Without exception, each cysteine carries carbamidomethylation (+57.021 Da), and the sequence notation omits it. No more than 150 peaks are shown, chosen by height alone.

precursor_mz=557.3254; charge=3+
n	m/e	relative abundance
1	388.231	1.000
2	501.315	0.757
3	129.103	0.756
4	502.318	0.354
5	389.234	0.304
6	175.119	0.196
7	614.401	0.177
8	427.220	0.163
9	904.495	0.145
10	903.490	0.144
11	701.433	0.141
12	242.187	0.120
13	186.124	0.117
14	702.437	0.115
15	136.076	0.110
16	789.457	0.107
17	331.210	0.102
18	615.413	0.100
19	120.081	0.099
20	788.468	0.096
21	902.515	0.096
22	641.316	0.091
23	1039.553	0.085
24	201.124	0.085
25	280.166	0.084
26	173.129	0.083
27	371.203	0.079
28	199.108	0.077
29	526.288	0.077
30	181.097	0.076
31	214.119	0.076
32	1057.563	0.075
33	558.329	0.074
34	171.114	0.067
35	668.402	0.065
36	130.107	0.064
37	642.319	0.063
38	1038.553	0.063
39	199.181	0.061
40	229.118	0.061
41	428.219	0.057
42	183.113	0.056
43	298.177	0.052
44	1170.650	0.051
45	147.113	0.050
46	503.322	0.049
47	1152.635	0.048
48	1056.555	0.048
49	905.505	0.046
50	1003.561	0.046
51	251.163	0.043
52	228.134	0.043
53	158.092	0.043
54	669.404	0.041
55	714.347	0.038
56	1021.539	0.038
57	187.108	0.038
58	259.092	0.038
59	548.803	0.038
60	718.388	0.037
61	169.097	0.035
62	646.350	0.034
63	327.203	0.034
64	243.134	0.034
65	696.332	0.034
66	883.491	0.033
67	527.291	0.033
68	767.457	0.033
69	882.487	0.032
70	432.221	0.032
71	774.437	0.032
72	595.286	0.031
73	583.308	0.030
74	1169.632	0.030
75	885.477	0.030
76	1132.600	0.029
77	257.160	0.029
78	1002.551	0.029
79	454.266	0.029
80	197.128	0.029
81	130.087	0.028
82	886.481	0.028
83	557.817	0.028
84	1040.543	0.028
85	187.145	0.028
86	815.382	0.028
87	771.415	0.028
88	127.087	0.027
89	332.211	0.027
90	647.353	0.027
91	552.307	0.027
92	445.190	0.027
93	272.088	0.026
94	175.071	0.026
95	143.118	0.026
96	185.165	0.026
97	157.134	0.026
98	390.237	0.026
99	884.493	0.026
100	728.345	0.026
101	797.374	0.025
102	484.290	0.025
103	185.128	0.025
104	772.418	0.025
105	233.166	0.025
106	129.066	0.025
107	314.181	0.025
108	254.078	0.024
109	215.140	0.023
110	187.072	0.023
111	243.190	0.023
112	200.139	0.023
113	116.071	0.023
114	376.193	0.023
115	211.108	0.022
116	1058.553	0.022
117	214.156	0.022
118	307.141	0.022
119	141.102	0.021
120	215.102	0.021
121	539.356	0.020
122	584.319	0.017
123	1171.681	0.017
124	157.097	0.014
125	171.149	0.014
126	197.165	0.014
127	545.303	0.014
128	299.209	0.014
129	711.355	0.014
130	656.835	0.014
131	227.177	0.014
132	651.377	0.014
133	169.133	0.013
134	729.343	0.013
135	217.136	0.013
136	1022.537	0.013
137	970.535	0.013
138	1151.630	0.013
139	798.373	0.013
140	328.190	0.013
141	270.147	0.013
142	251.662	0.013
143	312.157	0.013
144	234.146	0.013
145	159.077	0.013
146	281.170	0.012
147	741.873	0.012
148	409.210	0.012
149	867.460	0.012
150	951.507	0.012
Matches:
#1 LKPTVEVDSSLIGGVR [confident, 98%]
Elemental formula: C73H128N20O24
Monoisotopic mass: 1668.9410 Da
Precursor error: +8.0 ppm
Share of listed intensity explained: 74%
Cleavages seen: 11 of 15
Precursor neutral mass: 1668.954 Da
Order not fixed by the main ion series: L1-K2, P3-V5, G14-V15
Ion assignments:
- y1, 175.119
- y3, 331.210
- y4, 388.231
- y5, 501.315
- y5++, 251.163
- y6, 614.401
- y7, 701.433
- y8, 788.468
- y9, 903.490
- y10, 1002.551
- b2, 242.187
- b5, 539.356
- b6, 668.402
- b7, 767.457
- b8, 882.487
- b10, 1056.555
- b11, 1169.632
- y1-NH3, 158.092
- y2-NH3, 257.160
- y3-NH3, 314.181
- y4-NH3, 371.203
- y5-NH3, 484.290
- y9-H2O, 885.477
- b6-NH3, 651.377
- b9-H2O, 951.507
- b10-H2O, 1038.553
- b10-NH3, 1039.553
- b11-H2O, 1151.630
- b11-NH3, 1152.635
- int GV-CO, 129.103
- int IG-CO, 143.118
- int GV, 157.097
- int IG, 171.114
- int TV-CO, 173.129
- int SS, 175.071
- int PT-H2O, 181.097
- int TV-H2O, 183.113
- int VD-CO, 187.108
- int PT, 199.108
- int LI-CO, 199.181
- int TV, 201.124
- int VE-H2O, 211.108
- int GGV, 214.119
- int VD, 215.102
- int LI, 227.177
- int IGG, 228.134
- int VE, 229.118
- int PTV-H2O, 280.166
- int PTV, 298.177
- int KPT, 327.203
- int VEV, 328.190
- int PTVE, 427.220
- int PTVEV, 526.288
- int PTVEVD, 641.316
- int GV-CO iso1, 130.107
- b2 iso1, 243.190
- y5++ iso1, 251.662
- int PTV-H2O iso1, 281.170
- y3 iso1, 332.211
- y4 iso1, 389.234
- y4 iso2, 390.237
- int PTVE iso1, 428.219
- y5 iso1, 502.318
- y5 iso2, 503.322
- int PTVEV iso1, 527.291
- int PTVEVD iso1, 642.319
- b6 iso1, 669.404
- y7 iso1, 702.437
- b8 iso1, 883.491
- b8 iso2, 884.493
- y9-H2O iso1, 886.481
- y9 iso1, 904.495
- y9 iso2, 905.505

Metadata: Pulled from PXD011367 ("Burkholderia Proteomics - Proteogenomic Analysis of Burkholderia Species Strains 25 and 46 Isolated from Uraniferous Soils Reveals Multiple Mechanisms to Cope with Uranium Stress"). Taxon: Burkholderia sp. H5.7(2011). Recorded for this sample: strain: SRS-46; genome: SAMN08567954; material: cells; treatment: uranyl nitrate; dose: 1000 µM uranium; time: 1 day; medium: 4 M medium with 0.04% yeast extract. Digestion: trypsin. Note that the instrument was Q Exactive.